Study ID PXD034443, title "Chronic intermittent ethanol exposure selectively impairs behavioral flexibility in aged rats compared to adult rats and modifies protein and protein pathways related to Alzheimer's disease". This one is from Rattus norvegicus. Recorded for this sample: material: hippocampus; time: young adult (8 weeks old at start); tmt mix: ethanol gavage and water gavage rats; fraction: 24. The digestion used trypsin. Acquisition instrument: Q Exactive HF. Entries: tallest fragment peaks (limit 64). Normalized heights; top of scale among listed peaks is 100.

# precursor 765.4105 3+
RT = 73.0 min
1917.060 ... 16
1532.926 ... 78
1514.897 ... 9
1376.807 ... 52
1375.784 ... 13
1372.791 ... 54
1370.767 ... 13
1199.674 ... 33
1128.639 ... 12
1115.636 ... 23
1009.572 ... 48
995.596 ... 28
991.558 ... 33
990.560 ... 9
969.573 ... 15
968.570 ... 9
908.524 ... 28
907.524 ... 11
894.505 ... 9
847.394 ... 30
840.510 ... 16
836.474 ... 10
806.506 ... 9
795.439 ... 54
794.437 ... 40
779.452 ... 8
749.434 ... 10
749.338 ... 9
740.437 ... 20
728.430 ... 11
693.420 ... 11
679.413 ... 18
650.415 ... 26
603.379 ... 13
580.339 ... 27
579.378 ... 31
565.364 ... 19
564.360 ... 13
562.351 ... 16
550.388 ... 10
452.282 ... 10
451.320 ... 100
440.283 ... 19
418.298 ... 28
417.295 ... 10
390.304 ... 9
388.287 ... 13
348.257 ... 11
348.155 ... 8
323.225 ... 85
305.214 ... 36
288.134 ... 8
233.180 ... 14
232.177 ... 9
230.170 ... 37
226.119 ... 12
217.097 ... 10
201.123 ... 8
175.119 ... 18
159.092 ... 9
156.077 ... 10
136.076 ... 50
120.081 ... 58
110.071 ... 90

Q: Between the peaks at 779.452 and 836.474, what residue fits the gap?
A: The separation is 57.022, consistent with glycine (G) at residue mass 57.021.

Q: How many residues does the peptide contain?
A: 15 residues.

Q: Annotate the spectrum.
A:
120.08 imm F
136.08 imm Y
305.21 cleaved tag
451.32 y1
452.28 b1
562.35 y2-NH3
579.38 y2
580.34 b2
650.42 y3
679.41 b3
779.45 y4
794.44 b4
836.47 y5
907.52 b5
990.56 b6-H2O

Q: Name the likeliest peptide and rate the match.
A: (tmtpro)-FQVDITYTEGGEAQK(tmtpro)
Chance of being right: 99%